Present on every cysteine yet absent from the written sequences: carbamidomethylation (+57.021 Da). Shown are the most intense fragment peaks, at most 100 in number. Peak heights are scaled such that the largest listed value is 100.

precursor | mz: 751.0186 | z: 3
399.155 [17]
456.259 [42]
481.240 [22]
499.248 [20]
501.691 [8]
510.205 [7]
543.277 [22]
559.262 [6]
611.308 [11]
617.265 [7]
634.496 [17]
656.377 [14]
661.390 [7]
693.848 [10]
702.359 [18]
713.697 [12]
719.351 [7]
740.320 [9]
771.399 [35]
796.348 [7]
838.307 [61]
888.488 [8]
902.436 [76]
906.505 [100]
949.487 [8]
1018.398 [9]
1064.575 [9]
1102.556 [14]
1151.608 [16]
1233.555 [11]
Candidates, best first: {"RGS(ph)DIDNPTLTVMDISPPSR": "90%"}
Chemical formula: C90H152N27O36PS | Precursor error: -0.5 ppm | Explained intensity: 49% | Bond coverage: 6 of 19 | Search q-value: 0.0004 | Source protein: Mitogen-activated protein kinase kinase kinase 2 (MAP3K2, Q9Y2U5) | Taxon: Homo sapiens | Measured neutral mass: 2250.034 Da | Stretches of unproven order: R1-N7, P8-L10, T11-V12, I15-S16, P17-R20
Fragment ions:
y8	902.436
b7	838.307
y4	456.259
y7	771.399
y10-17(2+)	543.277
y10	1102.556
y6	656.377
b9-18	1018.398
b7-98	740.320
b11-17(2+)	617.265
b9-17(2+)	510.205

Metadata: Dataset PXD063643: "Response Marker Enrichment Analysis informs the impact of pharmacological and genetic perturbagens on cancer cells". Sample source (organism): Homo sapiens. Conditions of this sample: strain: MV4-11; material: acute myeloid leukaemia cell line cells; health: acute myeloid leukaemia; treatment: cytarabine; dose: 2 µM; time: 24 h; extract: phosphopeptide enrichment (TiO2). Protein digestion was performed with trypsin. Measured on Q Exactive.